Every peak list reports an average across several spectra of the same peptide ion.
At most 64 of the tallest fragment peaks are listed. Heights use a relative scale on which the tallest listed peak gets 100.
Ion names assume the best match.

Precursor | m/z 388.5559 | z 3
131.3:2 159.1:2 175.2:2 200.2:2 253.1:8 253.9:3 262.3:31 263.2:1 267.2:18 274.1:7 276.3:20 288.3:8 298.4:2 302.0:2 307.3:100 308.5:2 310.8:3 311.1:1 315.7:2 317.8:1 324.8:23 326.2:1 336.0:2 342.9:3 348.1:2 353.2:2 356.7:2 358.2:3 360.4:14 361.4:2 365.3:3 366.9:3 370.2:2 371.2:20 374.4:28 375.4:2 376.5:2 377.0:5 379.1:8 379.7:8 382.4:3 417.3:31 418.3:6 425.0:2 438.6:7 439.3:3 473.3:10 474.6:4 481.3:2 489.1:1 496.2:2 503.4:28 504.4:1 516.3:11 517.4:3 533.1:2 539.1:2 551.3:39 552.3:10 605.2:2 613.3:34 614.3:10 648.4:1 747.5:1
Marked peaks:
175.2,y1+
288.3,y2+
417.3,y3+
516.3,y4+
613.3,y5+
307.3,y5++
503.4,y9++
551.3,b6+
276.3,b6++
324.8,b7++
374.4,b8++
267.2,b6-H2O++
418.3,y3+ isotope
517.4,y4+ isotope
552.3,b6+ isotope
614.3,y5+ isotope
Candidates:
  SAAHALPVEIR (99%)
Modifications: none | Theoretical neutral mass: 1162.6459 Da | Matched intensity: 66%

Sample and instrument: In terms of species, the sample is from Escherichia coli. Dissociation method: CID. Expect fragment mass errors of up to 0.5 m/z.